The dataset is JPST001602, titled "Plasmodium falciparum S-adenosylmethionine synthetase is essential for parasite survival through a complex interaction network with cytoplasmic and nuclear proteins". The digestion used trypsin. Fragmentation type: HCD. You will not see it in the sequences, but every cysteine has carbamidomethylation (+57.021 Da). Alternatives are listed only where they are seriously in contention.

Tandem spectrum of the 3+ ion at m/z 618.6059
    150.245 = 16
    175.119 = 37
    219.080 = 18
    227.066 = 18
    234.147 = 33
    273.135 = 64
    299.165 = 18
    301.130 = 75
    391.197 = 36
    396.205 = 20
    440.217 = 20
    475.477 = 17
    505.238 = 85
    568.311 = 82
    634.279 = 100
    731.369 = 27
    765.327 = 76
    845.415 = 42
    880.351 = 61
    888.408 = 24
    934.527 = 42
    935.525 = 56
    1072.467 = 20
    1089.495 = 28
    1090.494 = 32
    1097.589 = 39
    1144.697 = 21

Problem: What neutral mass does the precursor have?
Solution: It is 1852.796 Da, since (m/z − 1.00728) × 3 gives that value.

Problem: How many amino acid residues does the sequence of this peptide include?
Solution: Length: 15 residues.

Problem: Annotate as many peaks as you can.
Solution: 175.119 [y1] | 391.197 [y3] | 505.238 [y4] | 634.279 [y5] | 765.327 [y6] | 880.351 [y7] | 568.311 [b5] | 731.369 [b6] | 845.415 [b7] | 1089.495 [b9] | 1072.467 [b9-NH3] | 440.217 [internal PNDI] | 1090.494 [b9 iso1]

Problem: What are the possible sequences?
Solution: KPNDIYNEDMENSER
ID confidence: very strong, 99%

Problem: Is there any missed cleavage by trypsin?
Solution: It has none.